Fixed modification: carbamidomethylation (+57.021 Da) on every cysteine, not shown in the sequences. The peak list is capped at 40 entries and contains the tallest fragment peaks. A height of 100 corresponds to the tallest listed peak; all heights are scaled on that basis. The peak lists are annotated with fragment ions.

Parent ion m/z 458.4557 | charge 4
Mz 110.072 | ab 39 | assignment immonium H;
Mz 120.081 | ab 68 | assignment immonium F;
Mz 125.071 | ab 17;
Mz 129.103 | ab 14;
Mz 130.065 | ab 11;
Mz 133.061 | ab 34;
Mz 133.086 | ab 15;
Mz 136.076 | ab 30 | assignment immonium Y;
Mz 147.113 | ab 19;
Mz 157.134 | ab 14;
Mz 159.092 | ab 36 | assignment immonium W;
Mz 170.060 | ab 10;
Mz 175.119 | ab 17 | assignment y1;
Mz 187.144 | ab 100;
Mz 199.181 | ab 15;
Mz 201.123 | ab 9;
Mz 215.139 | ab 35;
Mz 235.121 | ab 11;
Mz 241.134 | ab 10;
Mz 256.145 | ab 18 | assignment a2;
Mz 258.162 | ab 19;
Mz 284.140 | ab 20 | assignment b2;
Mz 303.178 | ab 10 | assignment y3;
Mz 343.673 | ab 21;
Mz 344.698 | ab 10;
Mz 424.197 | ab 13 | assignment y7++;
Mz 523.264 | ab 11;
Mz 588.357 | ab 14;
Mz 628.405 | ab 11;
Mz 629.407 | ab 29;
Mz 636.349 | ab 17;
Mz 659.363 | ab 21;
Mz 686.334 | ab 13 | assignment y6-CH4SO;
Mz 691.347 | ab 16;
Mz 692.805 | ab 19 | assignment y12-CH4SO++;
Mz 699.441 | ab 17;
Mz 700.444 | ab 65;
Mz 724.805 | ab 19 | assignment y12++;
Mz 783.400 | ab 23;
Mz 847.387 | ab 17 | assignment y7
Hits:
#1 PWVSDFDHPHYM[Oxidation]AGR (0.70)

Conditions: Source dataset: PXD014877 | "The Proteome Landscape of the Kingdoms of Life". Recorded for this sample: organism: Gallus gallus; fraction: high-pH fraction 7. The enzyme used for digestion was trypsin. Acquisition details: instrument Q Exactive, fragmentation HCD.